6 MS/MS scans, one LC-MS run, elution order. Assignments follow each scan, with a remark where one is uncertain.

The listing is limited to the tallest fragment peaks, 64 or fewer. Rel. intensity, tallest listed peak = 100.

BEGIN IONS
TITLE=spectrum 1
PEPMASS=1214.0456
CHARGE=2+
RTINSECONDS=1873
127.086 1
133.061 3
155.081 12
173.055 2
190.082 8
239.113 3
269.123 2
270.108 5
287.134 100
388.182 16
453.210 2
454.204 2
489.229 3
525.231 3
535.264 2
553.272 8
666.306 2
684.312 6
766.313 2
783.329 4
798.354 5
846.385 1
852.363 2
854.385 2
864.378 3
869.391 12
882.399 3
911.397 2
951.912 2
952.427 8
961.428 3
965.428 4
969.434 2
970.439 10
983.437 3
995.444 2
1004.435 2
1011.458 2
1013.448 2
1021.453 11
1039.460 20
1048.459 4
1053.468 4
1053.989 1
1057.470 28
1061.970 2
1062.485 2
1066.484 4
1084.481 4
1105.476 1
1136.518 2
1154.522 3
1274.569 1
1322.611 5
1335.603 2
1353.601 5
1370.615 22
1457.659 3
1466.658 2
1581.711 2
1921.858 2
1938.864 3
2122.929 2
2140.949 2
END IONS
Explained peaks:
y1 +N: 133.061
y2 +G: 190.082
y3 +P: 287.134
y4 +T: 388.182
y5 +T: 489.229
y10: 961.428
y11 +S: 1048.459
y12 +G: 1105.476
y15 +PPA: 1370.615
y16 +S: 1457.659
b2 +TH: 239.113
b4 +TN: 454.204
b5 +V: 553.272
b6 +M: 684.312
b7 +N: 798.354
b8 +A: 869.391
b9 +T: 970.439
b10 +S: 1057.470
b11 +P: 1154.522
b13 +PA: 1322.611
b15 +GS: 1466.658
b20: 1938.864
b22 +TT: 2140.949
y2-NH3: 173.055
y3-H2O: 269.123
y3-NH3: 270.108
y15-NH3: 1353.601
b5-H2O: 535.264
b6-H2O: 666.306
b8-NH3: 852.363
b9-H2O: 952.427
b10-H2O: 1039.460
b11-H2O: 1136.518
b19-H2O²⁺: 911.397
b21-H2O²⁺: 1011.458
b22-H2O: 2122.929
b22-H2O²⁺: 1061.970
internal PG-CO: 127.086
internal PG: 155.081
internal PPAGSN[Deamidated]: 525.231
Interpretation: THTNVMNATSPPAGSN[Deamidated]GNSVTTPGN
Conf.: firm
Elemental formula: C97H155N31O40S
Matched intensity: 83%
Organism: Homo sapiens
Precursor neutral mass: 2426.077 Da
Order not fixed by the main ion series: T1-H2, T3-N4, P12-A13, N16-V20

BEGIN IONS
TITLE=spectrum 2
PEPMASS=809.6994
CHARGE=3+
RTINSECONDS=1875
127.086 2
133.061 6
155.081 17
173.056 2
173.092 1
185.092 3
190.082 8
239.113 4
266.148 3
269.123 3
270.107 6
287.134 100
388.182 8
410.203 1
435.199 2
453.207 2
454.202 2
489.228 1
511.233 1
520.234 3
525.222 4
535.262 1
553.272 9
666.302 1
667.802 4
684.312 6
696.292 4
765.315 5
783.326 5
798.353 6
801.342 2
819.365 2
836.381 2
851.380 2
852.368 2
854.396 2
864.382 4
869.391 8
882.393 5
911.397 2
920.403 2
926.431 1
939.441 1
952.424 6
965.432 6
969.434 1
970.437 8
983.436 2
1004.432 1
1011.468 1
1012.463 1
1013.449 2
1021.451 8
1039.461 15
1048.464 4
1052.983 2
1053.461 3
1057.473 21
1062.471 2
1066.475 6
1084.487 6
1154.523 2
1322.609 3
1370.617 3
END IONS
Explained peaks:
y1 +N: 133.061
y2 +G: 190.082
y3 +P: 287.134
y4 +T: 388.182
y5 +T: 489.228
y15: 1370.617
b2 +TH: 239.113
b4 +TN: 454.202
b5 +V: 553.272
b6 +M: 684.312
b7 +N: 798.353
b8 +A: 869.391
b8²⁺: 435.199
b9 +T: 970.437
b10 +S: 1057.473
b11 +P: 1154.523
b13 +PA: 1322.609
b17²⁺: 819.365
b19²⁺ +N[Deamidated]S: 920.403
y2-NH3: 173.056
y3-H2O: 269.123
y3-NH3: 270.107
b5-H2O: 535.262
b6-H2O: 666.302
b8-H2O: 851.380
b8-NH3: 852.368
b9-H2O: 952.424
b10-H2O: 1039.461
b10-H2O²⁺: 520.234
b19-H2O²⁺: 911.397
b22-NH3²⁺: 1062.471
internal PG-CO: 127.086
internal PG: 155.081
internal AT: 173.092
internal SP: 185.092
internal PPA: 266.148
internal PPAGS: 410.203
Interpretation: THTNVMNATSPPAGSNGN[Deamidated]SVTTPGN
Conf.: tentative
Other candidates: THTNVMNATSPPAGSN[Deamidated]GNSVTTPGN, tentative
These differ only in where the modification sits.
Organism: Homo sapiens
Precursor neutral mass: 2426.076 Da

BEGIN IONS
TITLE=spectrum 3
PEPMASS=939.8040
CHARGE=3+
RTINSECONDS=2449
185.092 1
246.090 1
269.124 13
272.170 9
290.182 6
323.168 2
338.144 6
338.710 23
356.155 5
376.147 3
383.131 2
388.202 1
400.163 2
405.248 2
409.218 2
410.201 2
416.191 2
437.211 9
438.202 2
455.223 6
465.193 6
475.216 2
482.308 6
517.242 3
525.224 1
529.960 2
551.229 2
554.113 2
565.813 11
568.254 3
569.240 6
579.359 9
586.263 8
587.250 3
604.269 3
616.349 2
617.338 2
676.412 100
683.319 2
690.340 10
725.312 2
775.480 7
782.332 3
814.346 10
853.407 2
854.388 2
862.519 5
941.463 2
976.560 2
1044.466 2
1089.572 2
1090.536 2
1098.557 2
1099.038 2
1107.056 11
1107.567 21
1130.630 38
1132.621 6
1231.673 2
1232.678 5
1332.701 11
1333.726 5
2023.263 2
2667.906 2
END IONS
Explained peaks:
y2 +PR: 272.170
y4 +PL: 482.308
y5 +P: 579.359
y5²⁺: 290.182
y6 +P: 676.412
y6²⁺: 338.710
y7 +V: 775.480
y8 +S: 862.519
y9 +N: 976.560
y11 +PG: 1130.630
y11²⁺: 565.813
y12 +T: 1231.673
y12²⁺: 616.349
y13 +T: 1332.701
y23²⁺: 1107.056
b4: 416.191
b5 +T: 517.242
b6 +S: 604.269
y23-NH3²⁺: 1098.557
b6-H2O: 586.263
b6-NH3: 587.250
b7-H2O: 683.319
a4: 388.202
internal SP: 185.092
internal MN: 246.090
internal PGN: 269.124
internal PPAG: 323.168
internal PGNS: 356.155
internal PPPL: 405.248
internal PPAGS: 410.201
internal PGNSV: 455.223
y23²⁺ isotope: 1107.567
y12 isotope: 1232.678
Interpretation: VMNATSPPAGSNGNSVTTPGNSVPPPLPR with an M+1 precursor
Conf.: fair
Other candidates: VMNATSPPAGSN[Deamidated]GNSVTTPGNSVPPPLPR, speculative
The extra dalton could be deamidation or an isotope peak.
Organism: Homo sapiens
Precursor neutral mass: 2816.390 Da (M+1 peak)

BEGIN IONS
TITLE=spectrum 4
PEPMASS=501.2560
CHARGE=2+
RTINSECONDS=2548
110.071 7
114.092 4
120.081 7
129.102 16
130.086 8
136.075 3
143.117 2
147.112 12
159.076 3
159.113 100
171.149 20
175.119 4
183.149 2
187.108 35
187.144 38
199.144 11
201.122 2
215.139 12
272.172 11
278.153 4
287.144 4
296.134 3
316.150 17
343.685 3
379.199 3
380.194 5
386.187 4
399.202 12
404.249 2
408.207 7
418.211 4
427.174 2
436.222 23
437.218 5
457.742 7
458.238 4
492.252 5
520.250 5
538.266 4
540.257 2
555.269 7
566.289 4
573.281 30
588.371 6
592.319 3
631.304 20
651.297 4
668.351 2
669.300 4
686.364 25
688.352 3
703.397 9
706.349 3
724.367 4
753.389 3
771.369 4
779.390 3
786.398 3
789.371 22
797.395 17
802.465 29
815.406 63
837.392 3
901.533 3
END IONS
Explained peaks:
y1 +K: 147.112
y2 +M: 278.153
y3 +T: 379.199
y4 +G: 436.222
y5 +H: 573.281
y5²⁺: 287.144
y6 +L: 686.364
y6²⁺: 343.685
y7 +E: 815.406
y7²⁺: 408.207
y8²⁺ +V: 457.742
b2 +SV: 187.108
b3 +E: 316.150
b5 +LH: 566.289
b7 +GT: 724.367
y1-H2O: 129.102
y1-NH3: 130.086
y4-H2O: 418.211
y5-H2O: 555.269
y6-H2O: 668.351
y7-H2O: 797.395
y7-H2O²⁺: 399.202
b7-H2O: 706.349
b8-H2O: 837.392
a2: 159.113
precursor-H2O²⁺: 492.252
internal GT: 159.076
internal HGT: 296.134
internal ELH: 380.194
internal HGTM: 427.174
immonium H: 110.071
Interpretation: SVELHGTMK
Conf.: firm
Elemental formula: C42H72N12O14S
Matched intensity: 63%
Organism: Homo sapiens
Precursor neutral mass: 1000.497 Da
Order not fixed by the main ion series: none

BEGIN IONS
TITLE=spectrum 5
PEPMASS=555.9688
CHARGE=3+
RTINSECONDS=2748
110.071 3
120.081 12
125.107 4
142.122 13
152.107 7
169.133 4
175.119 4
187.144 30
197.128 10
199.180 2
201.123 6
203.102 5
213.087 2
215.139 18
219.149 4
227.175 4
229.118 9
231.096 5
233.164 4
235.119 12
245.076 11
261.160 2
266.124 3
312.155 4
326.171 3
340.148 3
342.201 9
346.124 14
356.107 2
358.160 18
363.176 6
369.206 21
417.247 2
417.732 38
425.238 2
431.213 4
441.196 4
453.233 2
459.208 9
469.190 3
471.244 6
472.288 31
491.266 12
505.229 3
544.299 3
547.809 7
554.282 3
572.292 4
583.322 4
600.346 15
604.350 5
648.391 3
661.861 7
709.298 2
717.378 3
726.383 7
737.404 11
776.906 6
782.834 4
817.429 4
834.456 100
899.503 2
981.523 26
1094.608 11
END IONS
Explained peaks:
y1 +R: 175.119
y4 +PLS: 472.288
y5 +Q: 600.346
y6 +H: 737.404
y6²⁺: 369.206
y7 +P: 834.456
y7²⁺: 417.732
y8 +F: 981.523
y8²⁺: 491.266
y9 +L: 1094.608
y9²⁺: 547.809
y10²⁺ +I: 604.350
y11²⁺ +D: 661.861
y12²⁺ +E: 726.383
y13²⁺ +T: 776.906
b2 +LT: 215.139
b4 +ED: 459.208
b5 +I: 572.292
y5-NH3: 583.322
y7-NH3: 817.429
y12-H2O²⁺: 717.378
b2-H2O: 197.128
b3-H2O: 326.171
b4-H2O: 441.196
b5-H2O: 554.282
a2: 187.144
a4: 431.213
a5: 544.299
internal IL-CO: 199.180
internal LS: 201.123
internal TE-CO: 203.102
internal TE-H2O: 213.087
internal IL: 227.175
internal DI: 229.118
internal TE: 231.096
internal LF-CO: 233.164
internal PH: 235.119
internal ED: 245.076
internal LF: 261.160
internal HQ: 266.124
internal EDI-H2O: 340.148
internal DIL: 342.201
internal TED: 346.124
internal EDI: 358.160
internal PHQ: 363.176
internal EDIL: 471.244
immonium H: 110.071
immonium F: 120.081
Interpretation: LTEDILFPHQPLSR
Conf.: firm
Elemental formula: C76H120N20O22
Matched intensity: 90%
Organism: Homo sapiens
Precursor neutral mass: 1664.885 Da
Order not fixed by the main ion series: P11-S13

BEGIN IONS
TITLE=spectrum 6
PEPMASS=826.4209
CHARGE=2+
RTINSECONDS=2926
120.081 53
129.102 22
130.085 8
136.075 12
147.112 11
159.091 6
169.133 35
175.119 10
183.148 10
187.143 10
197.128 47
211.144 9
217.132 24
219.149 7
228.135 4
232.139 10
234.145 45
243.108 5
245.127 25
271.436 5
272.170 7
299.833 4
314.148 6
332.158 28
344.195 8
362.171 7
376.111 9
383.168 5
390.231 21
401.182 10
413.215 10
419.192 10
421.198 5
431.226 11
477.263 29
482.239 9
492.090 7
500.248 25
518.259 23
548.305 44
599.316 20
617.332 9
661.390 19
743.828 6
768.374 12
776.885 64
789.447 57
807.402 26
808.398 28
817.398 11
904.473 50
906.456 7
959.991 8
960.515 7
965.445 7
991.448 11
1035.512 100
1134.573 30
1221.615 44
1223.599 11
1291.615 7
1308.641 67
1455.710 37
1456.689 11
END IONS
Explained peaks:
y1 +K: 147.112
y2 +S: 234.145
y4 +GV: 390.231
y5 +S: 477.263
y6 +A: 548.305
y7 +I: 661.390
y9 +GA: 789.447
y10 +D: 904.473
y11 +M: 1035.512
y12 +V: 1134.573
y13 +S: 1221.615
y14 +S: 1308.641
b4: 344.195
b5 +S: 431.226
b6 +S: 518.259
b7 +V: 617.332
b11: 991.448
y1-H2O: 129.102
y1-NH3: 130.085
y14-NH3: 1291.615
b5-H2O: 413.215
b6-H2O: 500.248
b7-H2O: 599.316
Interpretation: AGSKSSVMDGAIASGVSK
Conf.: firm
Elemental formula: C67H118N20O26S
Matched intensity: 52%
Organism: Homo sapiens
Precursor neutral mass: 1650.827 Da
Order not fixed by the main ion series: A1-K4, G10-A11, G15-V16

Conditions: The material is from Homo sapiens. Fragmentation used: HCD.